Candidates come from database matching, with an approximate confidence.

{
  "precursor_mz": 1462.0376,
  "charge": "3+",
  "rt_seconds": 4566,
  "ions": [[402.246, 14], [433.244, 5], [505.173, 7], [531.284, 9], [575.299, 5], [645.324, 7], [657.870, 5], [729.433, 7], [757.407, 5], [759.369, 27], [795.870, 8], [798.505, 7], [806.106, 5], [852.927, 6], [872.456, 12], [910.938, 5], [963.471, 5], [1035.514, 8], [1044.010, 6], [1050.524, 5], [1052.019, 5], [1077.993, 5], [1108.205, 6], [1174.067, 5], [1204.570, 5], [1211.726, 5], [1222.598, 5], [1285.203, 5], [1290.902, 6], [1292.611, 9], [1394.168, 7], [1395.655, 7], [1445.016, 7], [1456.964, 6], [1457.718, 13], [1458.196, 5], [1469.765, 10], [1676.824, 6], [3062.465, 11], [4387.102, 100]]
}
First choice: DTLMISRTPEVTC[Carbamidomethyl]VVVDVSQDDPEVQFTWYINNEQVR via the M+1 peak (less likely); or DTLMISRTPEVTC[Carbamidomethyl]VVVDVSQ[Deamidated]DDPEVQFTWYINNEQVR (less likely)
Interpreted peaks under the best match:
mz,ion
402.25,y3
531.28,y4
645.32,y5
759.37,y6
872.46,y7
1035.51,y8
1052.02,b19²⁺
1204.57,y9-NH3

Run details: Sample from Arabidopsis thaliana. Recorded for this sample: material: flower buds; genotype: pPCNA1-PCNA1-TagRFP expressing; treatment: pull-down with RFP-Trap; extract: formaldehyde cross-linked RFP-Trap immunoprecipitate. The digestion used trypsin. What were the spectra measured on? timsTOF Pro 2.